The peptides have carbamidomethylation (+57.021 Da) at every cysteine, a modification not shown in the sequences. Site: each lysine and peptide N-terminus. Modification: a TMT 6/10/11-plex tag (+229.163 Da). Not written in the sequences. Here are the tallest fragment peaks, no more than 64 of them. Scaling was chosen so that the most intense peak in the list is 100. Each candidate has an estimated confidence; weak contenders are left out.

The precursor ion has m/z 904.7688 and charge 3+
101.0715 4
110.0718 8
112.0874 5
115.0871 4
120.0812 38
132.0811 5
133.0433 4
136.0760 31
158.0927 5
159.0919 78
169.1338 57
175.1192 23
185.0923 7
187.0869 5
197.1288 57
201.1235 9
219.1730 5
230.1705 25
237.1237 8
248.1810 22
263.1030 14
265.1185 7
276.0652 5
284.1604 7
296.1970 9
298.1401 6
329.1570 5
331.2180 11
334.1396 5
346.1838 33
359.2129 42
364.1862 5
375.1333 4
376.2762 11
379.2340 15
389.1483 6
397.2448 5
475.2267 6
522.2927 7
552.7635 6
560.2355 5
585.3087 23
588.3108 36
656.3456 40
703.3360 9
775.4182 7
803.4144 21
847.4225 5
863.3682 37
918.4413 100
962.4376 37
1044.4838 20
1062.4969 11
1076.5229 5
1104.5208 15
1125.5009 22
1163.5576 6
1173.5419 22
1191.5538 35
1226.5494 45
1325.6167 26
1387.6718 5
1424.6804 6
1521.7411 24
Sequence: EPEAFDWSPVVTYVCDLEGNR - confident
Modified residues: only the fixed ones | Elemental formula: C118[13C]4H179N28[15N]O39S | Calculated monoisotopic mass: 2711.2740 Da | Precursor error: +3.9 ppm | Explained intensity: 89% | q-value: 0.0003 | Taxon: Homo sapiens | Neutral mass: 2711.285 Da
Matched peaks:
175.1192  y(1)
346.1838  y(3)
475.2267  y(4)
588.3108  y(5)
703.3360  y(6)
863.3682  y(7)
962.4376  y(8)
1125.5009  y(9)
1226.5494  y(10)
1325.6167  y(11)
1424.6804  y(12)
1521.7411  y(13)
359.2129  b(1)
585.3087  b(3)
656.3456  b(4)
803.4144  b(5)
918.4413  b(6)
1104.5208  b(7)
1191.5538  b(8)
1387.6718  b(10)
158.0927  y(1)-NH3
329.1570  y(3)-NH3
1173.5419  b(8)-H2O
331.2180  a(1)
775.4182  a(5)
1076.5229  a(7)
1163.5576  a(8)
169.1338  internal PV-CO
185.0923  internal SP
197.1288  internal PV
201.1235  internal VT
237.1237  internal TY-CO
263.1030  internal FD
265.1185  internal TY
276.0652  internal CD
284.1604  internal SPV
296.1970  internal PVV
298.1401  internal PEA
334.1396  internal AFD
364.1862  internal VTY
375.1333  internal VCD
389.1483  internal DWS
397.2448  internal PVVT
560.2355  internal PEAFD
112.0874  R-NH3 immonium
120.0812  F immonium
133.0433  C(cam) immonium
136.0760  Y immonium
159.0919  W immonium
230.1705  cleaved tag

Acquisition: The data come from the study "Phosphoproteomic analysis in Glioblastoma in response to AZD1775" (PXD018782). Sample: Homo sapiens. Proteins were proteolysed with trypsin. The method of fragmentation was HCD.